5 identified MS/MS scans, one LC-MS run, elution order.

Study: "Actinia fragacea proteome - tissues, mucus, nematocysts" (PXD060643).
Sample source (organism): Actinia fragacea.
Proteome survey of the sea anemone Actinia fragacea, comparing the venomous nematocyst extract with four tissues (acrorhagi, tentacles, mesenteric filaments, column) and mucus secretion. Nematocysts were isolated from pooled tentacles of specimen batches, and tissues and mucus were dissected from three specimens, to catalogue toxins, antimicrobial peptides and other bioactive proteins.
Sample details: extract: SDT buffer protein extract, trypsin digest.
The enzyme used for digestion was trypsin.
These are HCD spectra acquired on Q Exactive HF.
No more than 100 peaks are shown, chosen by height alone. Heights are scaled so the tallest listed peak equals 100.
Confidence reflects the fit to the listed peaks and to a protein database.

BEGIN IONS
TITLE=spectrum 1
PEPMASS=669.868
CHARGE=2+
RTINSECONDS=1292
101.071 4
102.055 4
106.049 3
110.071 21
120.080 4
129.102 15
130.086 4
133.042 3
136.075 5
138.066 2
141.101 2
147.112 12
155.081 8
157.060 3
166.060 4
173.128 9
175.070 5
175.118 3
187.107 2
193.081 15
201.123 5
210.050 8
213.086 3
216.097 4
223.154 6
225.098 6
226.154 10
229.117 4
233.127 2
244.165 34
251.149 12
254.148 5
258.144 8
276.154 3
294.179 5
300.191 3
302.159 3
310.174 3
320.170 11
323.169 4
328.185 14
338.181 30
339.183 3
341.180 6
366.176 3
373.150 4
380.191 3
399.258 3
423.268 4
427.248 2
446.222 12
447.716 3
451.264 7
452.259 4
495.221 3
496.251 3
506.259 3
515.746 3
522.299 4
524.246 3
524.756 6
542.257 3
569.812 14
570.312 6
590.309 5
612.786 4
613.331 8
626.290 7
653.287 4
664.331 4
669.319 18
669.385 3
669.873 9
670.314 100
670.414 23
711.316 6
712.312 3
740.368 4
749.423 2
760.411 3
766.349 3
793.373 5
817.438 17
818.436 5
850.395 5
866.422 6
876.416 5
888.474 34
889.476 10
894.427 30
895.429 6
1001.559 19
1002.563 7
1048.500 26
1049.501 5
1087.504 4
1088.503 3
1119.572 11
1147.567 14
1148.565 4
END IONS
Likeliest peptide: ISHLAGGISQVEK
P(correct): 99%
Explained peaks: 101.07 = imm(Q), 102.06 = imm(E), 110.07 = imm(H), 129.10 = y1-H2O, 130.09 = y1-NH3, 147.11 = y1, 173.13 = a2, 201.12 = b2, 258.14 = y2-H2O, 276.15 = y2, 320.17 = b3-H2O, 338.18 = b3, 339.18 = b3 isotope, 423.27 = a4, 451.26 = b4, 522.30 = b5, 569.81 = y11++, 570.31 = y11++ isotope, 590.31 = y5, 613.33 = y12++, 669.87 = precursor++, 749.42 = b8, 760.41 = y7, 817.44 = y8, 818.44 = y8 isotope, 888.47 = y9, 889.48 = y9 isotope, 1001.56 = y10, 1002.56 = y10 isotope

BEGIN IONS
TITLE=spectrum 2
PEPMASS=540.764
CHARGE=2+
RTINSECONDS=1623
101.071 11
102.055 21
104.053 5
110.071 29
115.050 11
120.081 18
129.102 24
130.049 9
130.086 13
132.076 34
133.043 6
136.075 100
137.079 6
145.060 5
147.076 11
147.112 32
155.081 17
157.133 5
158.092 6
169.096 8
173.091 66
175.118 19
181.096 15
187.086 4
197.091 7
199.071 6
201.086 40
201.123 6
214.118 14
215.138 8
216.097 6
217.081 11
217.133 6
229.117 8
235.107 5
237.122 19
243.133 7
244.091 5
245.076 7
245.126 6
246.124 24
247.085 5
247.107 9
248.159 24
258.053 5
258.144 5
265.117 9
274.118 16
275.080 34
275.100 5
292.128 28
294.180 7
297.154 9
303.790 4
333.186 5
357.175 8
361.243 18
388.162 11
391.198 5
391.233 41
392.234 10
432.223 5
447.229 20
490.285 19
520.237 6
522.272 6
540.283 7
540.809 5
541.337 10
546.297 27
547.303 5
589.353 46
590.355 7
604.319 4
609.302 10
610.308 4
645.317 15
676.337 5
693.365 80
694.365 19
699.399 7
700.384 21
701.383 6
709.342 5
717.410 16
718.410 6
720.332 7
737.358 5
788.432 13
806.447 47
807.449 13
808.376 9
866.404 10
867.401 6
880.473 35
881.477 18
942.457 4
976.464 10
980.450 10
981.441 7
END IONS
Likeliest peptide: NC[Carbamidomethyl]IFVNASR
P(correct): 99%
Explained peaks: 120.08 = imm(F), 133.04 = imm(C(cam)), 158.09 = y1-NH3, 175.12 = y1, 245.13 = y2-NH3, 247.09 = a2, 258.05 = b2-NH3, 275.08 = b2, 333.19 = y3, 388.16 = b3, 432.22 = internal FVNA, 447.23 = y4, 546.30 = y5, 547.30 = y5 isotope, 676.34 = y6-NH3, 693.37 = y6, 694.37 = y6 isotope, 788.43 = y7-H2O, 806.45 = y7, 807.45 = y7 isotope
Probable co-eluting peptide: AEYQVEITK/2 at m/z 540.78, with 147.11 = y1, 201.09 = b2, 248.16 = y2, 361.24 = y3, 490.29 = y4, 589.35 = y5, 717.41 = y6, 880.47 = y7

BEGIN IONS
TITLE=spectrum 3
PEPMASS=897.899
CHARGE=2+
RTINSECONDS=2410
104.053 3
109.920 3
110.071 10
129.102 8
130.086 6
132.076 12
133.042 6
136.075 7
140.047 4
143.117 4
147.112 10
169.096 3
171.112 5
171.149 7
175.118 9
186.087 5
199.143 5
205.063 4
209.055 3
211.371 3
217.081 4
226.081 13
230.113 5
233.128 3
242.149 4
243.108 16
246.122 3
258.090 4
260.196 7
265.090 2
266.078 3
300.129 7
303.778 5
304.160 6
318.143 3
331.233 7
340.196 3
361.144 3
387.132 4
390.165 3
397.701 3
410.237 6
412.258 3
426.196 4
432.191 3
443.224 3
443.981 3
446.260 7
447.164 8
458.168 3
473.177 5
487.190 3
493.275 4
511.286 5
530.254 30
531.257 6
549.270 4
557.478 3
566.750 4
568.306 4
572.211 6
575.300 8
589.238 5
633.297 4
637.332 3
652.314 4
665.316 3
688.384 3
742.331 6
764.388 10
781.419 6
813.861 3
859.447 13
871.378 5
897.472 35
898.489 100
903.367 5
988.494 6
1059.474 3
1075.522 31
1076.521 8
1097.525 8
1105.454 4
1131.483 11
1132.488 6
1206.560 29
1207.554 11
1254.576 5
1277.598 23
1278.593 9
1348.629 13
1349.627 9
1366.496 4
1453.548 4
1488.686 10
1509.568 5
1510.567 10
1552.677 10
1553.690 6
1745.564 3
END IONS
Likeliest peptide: NQGM[Oxidation]AAMSEGNLEDAIK
P(correct): 99%
Explained peaks: 104.05 = imm(M), 129.10 = y1-H2O, 130.09 = y1-NH3, 147.11 = y1, 226.08 = b2-NH3, 243.11 = b2, 260.20 = y2, 300.13 = b3, 331.23 = y3, 446.26 = y4, 447.16 = b4, 572.21 = b6-NH3, 575.30 = y5, 589.24 = b6, 688.38 = y6, 859.45 = y8, 988.49 = y9, 1075.52 = y10, 1076.52 = y10 isotope, 1206.56 = y11, 1207.55 = y11 isotope, 1277.60 = y12, 1278.59 = y12 isotope, 1348.63 = y13, 1349.63 = y13 isotope, 1488.69 = y15-CH4SO

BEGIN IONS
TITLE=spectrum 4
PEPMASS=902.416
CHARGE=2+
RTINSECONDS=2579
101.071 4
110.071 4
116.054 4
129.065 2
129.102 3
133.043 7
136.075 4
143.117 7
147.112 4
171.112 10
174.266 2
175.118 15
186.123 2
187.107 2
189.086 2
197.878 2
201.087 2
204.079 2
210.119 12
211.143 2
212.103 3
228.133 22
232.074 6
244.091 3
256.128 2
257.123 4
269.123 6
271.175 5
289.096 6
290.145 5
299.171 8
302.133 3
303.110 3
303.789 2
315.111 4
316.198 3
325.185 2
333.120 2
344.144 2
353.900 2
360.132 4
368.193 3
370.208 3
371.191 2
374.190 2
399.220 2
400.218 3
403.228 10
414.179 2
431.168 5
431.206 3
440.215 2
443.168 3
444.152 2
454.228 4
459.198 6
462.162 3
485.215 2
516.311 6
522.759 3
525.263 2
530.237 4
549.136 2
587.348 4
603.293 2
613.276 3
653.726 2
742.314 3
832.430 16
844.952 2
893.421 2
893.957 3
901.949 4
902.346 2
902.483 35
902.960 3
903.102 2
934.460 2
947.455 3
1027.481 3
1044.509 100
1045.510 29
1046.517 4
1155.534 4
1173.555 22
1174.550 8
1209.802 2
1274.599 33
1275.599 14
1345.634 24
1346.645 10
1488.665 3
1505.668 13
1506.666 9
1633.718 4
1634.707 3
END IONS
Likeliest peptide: AVGAC[Carbamidomethyl]ATEPDNMAIIDR
P(correct): 99%
Explained peaks: 101.07 = internal GA-CO, 129.07 = internal GA, 133.04 = imm(C(cam)), 143.12 = a2, 171.11 = b2, 175.12 = y1, 204.08 = internal AC[Carbamidomethyl]-CO, 228.13 = b3, 232.07 = internal AC[Carbamidomethyl], 271.18 = a4, 289.10 = internal GAC[Carbamidomethyl], 290.15 = y2, 299.17 = b4, 302.13 = internal ATE, 303.11 = internal AC[Carbamidomethyl]A, 315.11 = internal C[Carbamidomethyl]AT-H2O, 333.12 = internal C[Carbamidomethyl]AT, 360.13 = internal GAC[Carbamidomethyl]A, 403.23 = y3, 431.21 = a5, 459.20 = b5, 462.16 = internal C[Carbamidomethyl]ATE, 516.31 = y4, 522.76 = y9++, 530.24 = b6, 587.35 = y5, 613.28 = b7-H2O, 742.31 = b8-H2O, 832.43 = y7, 893.42 = precursor-H2O++, 947.46 = y8, 1027.48 = y9-NH3, 1044.51 = y9, 1045.51 = y9 isotope, 1046.52 = y9 2nd isotope, 1155.53 = y10-H2O, 1173.56 = y10, 1174.55 = y10 isotope, 1274.60 = y11, 1275.60 = y11 isotope, 1345.63 = y12, 1346.65 = y12 isotope, 1505.67 = y13, 1506.67 = y13 isotope, 1633.72 = y15, 1634.71 = y15 isotope

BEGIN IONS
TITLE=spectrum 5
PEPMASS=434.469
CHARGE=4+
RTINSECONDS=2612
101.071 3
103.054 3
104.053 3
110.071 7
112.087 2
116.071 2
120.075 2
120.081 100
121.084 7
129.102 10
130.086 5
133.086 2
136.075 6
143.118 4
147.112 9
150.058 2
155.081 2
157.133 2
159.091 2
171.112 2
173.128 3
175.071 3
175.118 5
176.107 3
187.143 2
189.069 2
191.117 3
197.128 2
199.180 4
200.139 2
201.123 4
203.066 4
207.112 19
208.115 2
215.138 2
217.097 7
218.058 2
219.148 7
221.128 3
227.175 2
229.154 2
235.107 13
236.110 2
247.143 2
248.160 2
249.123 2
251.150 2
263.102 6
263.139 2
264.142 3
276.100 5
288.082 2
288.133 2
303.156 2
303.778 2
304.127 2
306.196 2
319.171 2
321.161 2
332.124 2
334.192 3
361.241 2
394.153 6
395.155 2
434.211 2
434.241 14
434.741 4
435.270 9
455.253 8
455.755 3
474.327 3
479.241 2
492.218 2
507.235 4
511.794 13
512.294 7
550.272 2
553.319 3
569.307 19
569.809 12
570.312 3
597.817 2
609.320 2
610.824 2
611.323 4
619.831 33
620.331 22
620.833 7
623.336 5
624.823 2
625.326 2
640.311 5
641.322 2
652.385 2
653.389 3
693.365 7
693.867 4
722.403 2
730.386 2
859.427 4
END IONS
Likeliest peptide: FDSFTDILRPSHSGR
P(correct): 99%
Explained peaks: 110.07 = imm(H), 112.09 = imm(R-NH3), 120.08 = imm(F), 121.08 = imm(F) isotope, 175.07 = internal DS-CO, 175.12 = y1, 199.18 = internal IL-CO, 203.07 = internal DS, 221.13 = internal FT-CO, 227.18 = internal IL, 235.11 = a2, 236.11 = a2 isotope, 249.12 = internal FT, 263.10 = b2, 319.17 = y3, 332.12 = b3-H2O, 455.25 = y8++, 455.76 = y8++ isotope, 511.79 = y9++, 512.29 = y9++ isotope, 569.31 = y10++, 569.81 = y10++ isotope, 570.31 = y10++ 2nd isotope, 610.82 = y11-H2O++, 611.32 = y11-NH3++, 619.83 = y11++, 620.33 = y11++ isotope, 620.83 = y11++ 2nd isotope, 640.31 = y6, 693.37 = y12++, 693.87 = y12++ isotope